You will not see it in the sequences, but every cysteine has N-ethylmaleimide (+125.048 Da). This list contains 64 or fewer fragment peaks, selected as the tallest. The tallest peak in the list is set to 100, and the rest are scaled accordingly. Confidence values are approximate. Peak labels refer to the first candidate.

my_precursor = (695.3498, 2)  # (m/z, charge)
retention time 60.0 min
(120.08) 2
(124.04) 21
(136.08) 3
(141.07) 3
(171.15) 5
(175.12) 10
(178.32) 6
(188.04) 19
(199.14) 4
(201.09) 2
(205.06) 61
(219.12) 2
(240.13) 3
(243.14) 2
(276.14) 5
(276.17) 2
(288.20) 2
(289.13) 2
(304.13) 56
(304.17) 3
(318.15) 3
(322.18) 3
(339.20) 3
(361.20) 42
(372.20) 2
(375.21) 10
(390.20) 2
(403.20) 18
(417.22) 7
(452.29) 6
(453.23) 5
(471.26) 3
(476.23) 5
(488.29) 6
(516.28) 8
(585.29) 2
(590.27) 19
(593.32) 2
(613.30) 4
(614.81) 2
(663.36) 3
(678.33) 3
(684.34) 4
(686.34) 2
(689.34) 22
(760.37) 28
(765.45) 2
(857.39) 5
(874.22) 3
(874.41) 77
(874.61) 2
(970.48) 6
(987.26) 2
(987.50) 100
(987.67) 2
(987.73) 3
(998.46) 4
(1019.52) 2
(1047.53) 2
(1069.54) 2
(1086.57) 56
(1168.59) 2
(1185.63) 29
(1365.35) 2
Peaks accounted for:
y1 +R	175.12
y2 +W	361.20
y3 +D	476.23
y4 +N	590.27
y5 +V	689.34
y6 +A	760.37
y7 +N	874.41
y8 +L	987.50
y9 +V	1086.57
y10 +V	1185.63
y10²⁺	593.32
b2 +GM[+15.9949]	205.06
b3 +V	304.13
b4 +V	403.20
b5 +L	516.28
y7-NH3	857.39
y8-NH3	970.48
y9-NH3	1069.54
b2-CH4SO	141.07
b3-CH4SO	240.13
b4-CH4SO	339.20
b5-CH4SO	452.29
b6-NH3	613.30
b7-NH3	684.34
a3	276.14
a4	375.21
a5	488.29
parent-CH4SO²⁺	663.36
parent-H2O²⁺	686.34
internal VV-CO	171.15
internal VV	199.14
First choice: GM[+15.9949]VVLNAVNDWR
How sure: 0.99
Other contenders: none
PTMs: oxidation on M2
Molecular formula: C60H96N18O18S
Error: -1.5 ppm
Backbone bonds with an ion: 10 of 11
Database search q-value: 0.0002
Observed mass: 1388.685 Da

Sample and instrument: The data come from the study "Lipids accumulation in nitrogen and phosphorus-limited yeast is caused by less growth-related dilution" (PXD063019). Species listed for the study: Yarrowia lipolytica and Rhodotorula toruloides. Experimental condition: strain: IFO0880; material: cells; method: label-free data-dependent acquisition, Orbitrap Fusion Lumos. Proteins were digested with trypsin. For these spectra the fragmentation method was HCD.